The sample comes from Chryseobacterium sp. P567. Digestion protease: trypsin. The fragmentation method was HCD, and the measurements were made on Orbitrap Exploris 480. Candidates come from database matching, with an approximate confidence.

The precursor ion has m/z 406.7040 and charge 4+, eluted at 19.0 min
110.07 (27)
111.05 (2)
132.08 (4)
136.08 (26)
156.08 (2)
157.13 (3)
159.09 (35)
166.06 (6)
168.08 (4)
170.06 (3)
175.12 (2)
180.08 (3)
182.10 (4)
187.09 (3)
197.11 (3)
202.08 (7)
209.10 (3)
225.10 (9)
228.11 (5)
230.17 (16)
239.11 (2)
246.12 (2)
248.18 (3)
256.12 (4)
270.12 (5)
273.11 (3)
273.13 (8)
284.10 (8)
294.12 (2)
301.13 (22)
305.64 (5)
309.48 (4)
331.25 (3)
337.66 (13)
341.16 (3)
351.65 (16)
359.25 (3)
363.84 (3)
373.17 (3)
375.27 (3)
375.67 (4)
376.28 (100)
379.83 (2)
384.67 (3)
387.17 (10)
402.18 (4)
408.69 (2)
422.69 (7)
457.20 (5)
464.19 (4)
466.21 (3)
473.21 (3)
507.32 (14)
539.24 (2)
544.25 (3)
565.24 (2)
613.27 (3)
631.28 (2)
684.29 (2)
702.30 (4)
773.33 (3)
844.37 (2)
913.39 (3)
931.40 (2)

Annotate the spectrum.
m/z 110.07: imm H
m/z 136.08: imm Y
m/z 159.09: imm W
m/z 209.10: int(HA)
m/z 230.17: cleaved tag
m/z 239.11: int(TH)
m/z 273.13: a_2
m/z 301.13: b_2
m/z 351.65: b_5(2+)
m/z 359.25: y_1-NH3
m/z 376.28: y_1
m/z 387.17: b_6(2+)
m/z 402.18: int(HYT)
m/z 422.69: b_7(2+)
m/z 457.20: b_8-H2O(2+)
m/z 464.19: b_3
m/z 466.21: b_8(2+)
m/z 473.21: int(YTHA)
m/z 507.32: y_2
m/z 539.24: int(HYTH)
m/z 565.24: b_4
m/z 684.29: b_5-H2O
m/z 702.30: b_5
m/z 773.33: b_6
m/z 844.37: b_7
m/z 913.39: b_8-H2O
m/z 931.40: b_8

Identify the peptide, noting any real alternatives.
{"YHYTHAASWMK[+229.1629]": "firm, 99%"}

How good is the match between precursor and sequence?
Using the theoretical m/z of 406.7039, one obtains an error of +0.1 ppm.